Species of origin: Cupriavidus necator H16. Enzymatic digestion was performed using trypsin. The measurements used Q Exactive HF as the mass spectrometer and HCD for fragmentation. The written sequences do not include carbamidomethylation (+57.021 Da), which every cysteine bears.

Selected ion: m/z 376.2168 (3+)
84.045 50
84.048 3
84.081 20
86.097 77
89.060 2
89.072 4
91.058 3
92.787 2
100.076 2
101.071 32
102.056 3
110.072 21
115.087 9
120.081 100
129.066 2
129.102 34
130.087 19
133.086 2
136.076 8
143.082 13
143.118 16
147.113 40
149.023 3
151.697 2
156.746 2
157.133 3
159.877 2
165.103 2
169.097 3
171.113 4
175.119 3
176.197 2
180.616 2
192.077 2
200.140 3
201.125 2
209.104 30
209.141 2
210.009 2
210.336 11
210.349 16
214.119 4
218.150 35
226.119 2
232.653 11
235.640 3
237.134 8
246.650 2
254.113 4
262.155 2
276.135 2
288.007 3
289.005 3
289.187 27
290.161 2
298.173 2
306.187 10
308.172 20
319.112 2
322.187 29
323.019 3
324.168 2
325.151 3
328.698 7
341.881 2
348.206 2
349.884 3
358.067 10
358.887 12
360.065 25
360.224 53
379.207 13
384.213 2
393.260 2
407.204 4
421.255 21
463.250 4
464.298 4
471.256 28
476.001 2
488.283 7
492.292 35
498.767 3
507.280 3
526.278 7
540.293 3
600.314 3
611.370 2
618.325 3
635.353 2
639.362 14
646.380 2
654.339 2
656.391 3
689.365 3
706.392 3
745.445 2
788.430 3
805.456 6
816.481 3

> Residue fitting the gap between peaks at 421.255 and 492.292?
The spacing of 71.037 matches alanine (A), whose residue mass is 71.037.

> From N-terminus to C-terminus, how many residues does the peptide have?
Residues: 11.

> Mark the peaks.
84.045 -> Q-17 immonium, 84.081 -> K-17 immonium, 86.097 -> L/I immonium, 101.071 -> Q immonium, 110.072 -> H immonium, 115.087 -> int(AA-28), 120.081 -> F immonium, 129.102 -> y1-18, 130.087 -> y1-17, 143.082 -> int(AA), 143.118 -> int(VA-28), 147.113 -> y1, 157.133 -> a2, 171.113 -> int(VA), 180.616 -> y4^2+, 200.140 -> y2-18, 201.125 -> y2-17, 209.104 -> int(AH), 209.141 -> int(HV-28), 214.119 -> int(AAA), 218.150 -> y2, 237.134 -> int(HV), 246.650 -> b5^2+, 276.135 -> int(FQ), 289.187 -> y3, 308.172 -> int(AHV), 322.187 -> b3, 360.224 -> y4, 379.207 -> int(AHVA), 384.213 -> b7^2+, 393.260 -> a4, 421.255 -> b4, 463.250 -> y9-17^2+, 464.298 -> a5, 471.256 -> y5-17, 488.283 -> y5, 492.292 -> b5, 498.767 -> y10-17^2+, 507.280 -> y10^2+, 611.370 -> a6, 618.325 -> y6-17, 635.353 -> y6, 639.362 -> b6, 689.365 -> y7-17, 706.392 -> y7, 788.430 -> y8-17, 805.456 -> y8

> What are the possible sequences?
IAHVAFQAAAK
Conf.: 0.99

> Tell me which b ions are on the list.
b3, b4, b5, b6 and b7.

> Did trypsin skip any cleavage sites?
Missed sites: 0.

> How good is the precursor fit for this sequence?
By calculation the m/z is 376.2171, which means an error of -0.8 ppm.